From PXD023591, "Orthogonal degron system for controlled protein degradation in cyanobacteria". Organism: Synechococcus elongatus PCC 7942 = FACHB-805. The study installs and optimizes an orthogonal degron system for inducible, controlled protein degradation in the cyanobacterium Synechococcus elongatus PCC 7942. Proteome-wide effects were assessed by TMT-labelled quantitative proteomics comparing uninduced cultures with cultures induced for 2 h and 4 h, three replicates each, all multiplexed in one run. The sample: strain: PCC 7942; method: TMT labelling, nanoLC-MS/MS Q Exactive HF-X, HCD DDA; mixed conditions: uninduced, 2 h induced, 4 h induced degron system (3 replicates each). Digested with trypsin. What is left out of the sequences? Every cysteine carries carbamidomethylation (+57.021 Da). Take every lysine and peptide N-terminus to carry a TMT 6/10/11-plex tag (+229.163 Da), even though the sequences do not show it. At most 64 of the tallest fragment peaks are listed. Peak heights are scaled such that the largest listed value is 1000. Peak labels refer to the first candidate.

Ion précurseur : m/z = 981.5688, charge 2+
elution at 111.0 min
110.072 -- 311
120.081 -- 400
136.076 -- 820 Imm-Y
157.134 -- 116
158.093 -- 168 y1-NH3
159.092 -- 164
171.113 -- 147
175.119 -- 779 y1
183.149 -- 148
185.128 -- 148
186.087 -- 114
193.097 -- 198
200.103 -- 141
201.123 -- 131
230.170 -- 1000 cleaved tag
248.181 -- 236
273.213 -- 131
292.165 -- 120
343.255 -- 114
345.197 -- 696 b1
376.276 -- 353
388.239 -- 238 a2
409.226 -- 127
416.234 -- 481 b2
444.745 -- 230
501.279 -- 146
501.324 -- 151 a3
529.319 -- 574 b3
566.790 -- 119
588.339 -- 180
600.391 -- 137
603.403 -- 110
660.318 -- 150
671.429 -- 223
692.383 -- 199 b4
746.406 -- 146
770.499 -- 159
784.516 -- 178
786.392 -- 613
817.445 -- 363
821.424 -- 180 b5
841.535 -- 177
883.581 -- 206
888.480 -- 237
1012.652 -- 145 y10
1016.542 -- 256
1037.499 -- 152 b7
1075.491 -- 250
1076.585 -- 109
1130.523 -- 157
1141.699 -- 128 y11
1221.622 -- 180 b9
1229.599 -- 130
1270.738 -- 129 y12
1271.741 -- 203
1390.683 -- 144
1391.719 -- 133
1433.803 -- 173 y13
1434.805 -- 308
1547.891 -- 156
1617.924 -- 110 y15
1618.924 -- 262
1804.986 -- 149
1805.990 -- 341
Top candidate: DALYEESLAVIAVALR - high
Intensity explained: 41% | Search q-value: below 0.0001 | Protein: Putative OxPP cycle protein OpcA (opcA, Q54709) | Position in protein: 425-440 | Species: Synechococcus elongatus | Measured neutral mass: 1961.123 Da